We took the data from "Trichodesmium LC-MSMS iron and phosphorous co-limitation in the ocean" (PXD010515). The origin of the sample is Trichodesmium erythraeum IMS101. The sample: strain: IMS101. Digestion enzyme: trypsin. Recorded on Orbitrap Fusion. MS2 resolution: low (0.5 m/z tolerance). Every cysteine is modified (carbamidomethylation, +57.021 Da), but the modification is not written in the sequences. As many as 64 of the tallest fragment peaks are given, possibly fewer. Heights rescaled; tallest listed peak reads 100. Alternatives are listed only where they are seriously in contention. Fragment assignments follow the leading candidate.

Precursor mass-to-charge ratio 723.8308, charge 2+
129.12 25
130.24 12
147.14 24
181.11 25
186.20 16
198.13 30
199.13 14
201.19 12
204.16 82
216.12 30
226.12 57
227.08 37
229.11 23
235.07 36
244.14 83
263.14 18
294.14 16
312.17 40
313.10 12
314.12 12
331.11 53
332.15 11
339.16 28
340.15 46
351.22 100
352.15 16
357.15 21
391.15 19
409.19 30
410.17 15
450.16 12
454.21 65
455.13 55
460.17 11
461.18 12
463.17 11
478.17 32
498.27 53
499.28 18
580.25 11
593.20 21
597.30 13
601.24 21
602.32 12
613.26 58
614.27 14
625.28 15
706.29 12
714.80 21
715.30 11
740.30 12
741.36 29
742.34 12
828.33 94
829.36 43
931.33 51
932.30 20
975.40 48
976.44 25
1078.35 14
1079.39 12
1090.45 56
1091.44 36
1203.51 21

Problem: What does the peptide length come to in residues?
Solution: 12 residues long.

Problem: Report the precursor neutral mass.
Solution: Subtract 1.00728 from the m/z and multiply the result by 2: 1445.647 Da.

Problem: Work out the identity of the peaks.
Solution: 147.14 -> y1+ +K, 204.16 -> y2+ +G, 351.22 -> y3+ +F, 498.27 -> y4+ +F, 613.26 -> y5+ +D, 741.36 -> y6+ +Q, 828.33 -> y7+ +S, 975.40 -> y8+ +F, 1090.45 -> y9+ +D, 1203.51 -> y10+ +I, 244.14 -> b2+ +QD, 357.15 -> b3+ +I, 706.29 -> b6+ +DFS, 129.12 -> y1-H2O+, 186.20 -> y2-H2O+, 226.12 -> b2-H2O+, 339.16 -> b3-H2O+, 340.15 -> b3-NH3+, 454.21 -> b4-H2O+, 601.24 -> b5-H2O+, 931.33 -> b8-H2O+, 1078.35 -> b9-H2O+, 216.12 -> a2+, 714.80 -> precursor-H2O++, 352.15 -> y3+ isotope, 499.28 -> y4+ isotope, 614.27 -> y5+ isotope, 742.34 -> y6+ isotope, 829.36 -> y7+ isotope, 932.30 -> b8-H2O+ isotope, 976.44 -> y8+ isotope, 1091.44 -> y9+ isotope

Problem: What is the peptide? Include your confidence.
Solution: QDIDFSQDFFGK, probability 99%

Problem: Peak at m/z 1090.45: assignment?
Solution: The peak at m/z 1090.45 is the ion y9+, which here means the last 9 residues (DFSQDFFGK), charge 1+.

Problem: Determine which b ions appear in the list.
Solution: b2, b3 and b6.

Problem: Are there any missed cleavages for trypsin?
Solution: Zero.

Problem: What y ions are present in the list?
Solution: y1, y2, y3, y4, y5, y6, y7, y8, y9 and y10.